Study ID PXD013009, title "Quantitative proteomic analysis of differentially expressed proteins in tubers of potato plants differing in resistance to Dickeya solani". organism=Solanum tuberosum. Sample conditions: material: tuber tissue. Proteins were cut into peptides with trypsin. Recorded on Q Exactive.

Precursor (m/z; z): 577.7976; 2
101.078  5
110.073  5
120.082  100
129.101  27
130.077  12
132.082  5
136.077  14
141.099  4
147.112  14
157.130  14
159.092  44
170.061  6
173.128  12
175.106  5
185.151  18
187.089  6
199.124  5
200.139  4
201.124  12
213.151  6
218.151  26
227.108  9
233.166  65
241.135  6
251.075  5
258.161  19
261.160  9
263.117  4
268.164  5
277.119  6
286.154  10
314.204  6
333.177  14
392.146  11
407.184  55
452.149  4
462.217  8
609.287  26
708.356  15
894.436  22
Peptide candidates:
  FIWVFEDAK [confident, 99%]
Calculated mass: 1153.5808 Da
Mass error: -0.1 ppm
Bonds covered: 7 of 8
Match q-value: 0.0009
Order not shown by the fragments: F1-I2
Peak assignments: y(1) +K at 147.112; y(2) +A at 218.151; y(3) +D at 333.177; y(4) +E at 462.217; y(5) +F at 609.287; y(6) +V at 708.356; y(7) +W at 894.436; b(2) +FI at 261.160; y(1)-H2O at 129.101; y(2)-H2O at 200.139; y(2)-NH3 at 201.124; a(2) at 233.166; int WV-CO at 258.161; int FE at 277.119; int WV at 286.154; int FED at 392.146; imm. F at 120.082; imm. W at 159.092